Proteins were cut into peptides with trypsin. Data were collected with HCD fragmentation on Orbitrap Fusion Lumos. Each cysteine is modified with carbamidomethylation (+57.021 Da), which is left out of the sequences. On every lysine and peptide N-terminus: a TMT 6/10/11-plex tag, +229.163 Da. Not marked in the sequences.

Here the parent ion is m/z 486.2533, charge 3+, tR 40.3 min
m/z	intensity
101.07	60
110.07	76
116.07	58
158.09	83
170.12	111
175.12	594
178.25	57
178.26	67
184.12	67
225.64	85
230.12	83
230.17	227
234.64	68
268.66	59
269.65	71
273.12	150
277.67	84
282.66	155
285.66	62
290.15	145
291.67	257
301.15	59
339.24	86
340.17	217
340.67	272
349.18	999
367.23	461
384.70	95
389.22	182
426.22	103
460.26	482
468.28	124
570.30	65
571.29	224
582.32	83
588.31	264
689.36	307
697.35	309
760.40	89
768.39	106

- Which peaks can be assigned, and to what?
  175.12	y1 +R
290.15	y2 +D
389.22	y3 +V
460.26	y4 +A
588.31	y5 +Q
689.36	y6 +T
760.40	y7 +A
367.23	b1 +H
184.12	b1²⁺
468.28	b2 +T
234.64	b2²⁺
582.32	b3 +N
291.67	b3²⁺
697.35	b4 +D
349.18	b4²⁺
768.39	b5 +A
384.70	b5²⁺
158.09	y1-NH3
273.12	y2-NH3
570.30	y5-H2O
571.29	y5-NH3
285.66	y5-H2O²⁺
225.64	b2-H2O²⁺
282.66	b3-H2O²⁺
340.17	b4-H2O²⁺
340.67	b4-NH3²⁺
426.22	b6-H2O²⁺
339.24	a1
230.12	internal TQ
301.15	internal ATQ
101.07	immonium Q
110.07	immonium H
230.17	intact tag

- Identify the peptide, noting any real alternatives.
    HTNDATQAVDR, probability 99%

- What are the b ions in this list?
  b1, b2, b3, b4 and b5.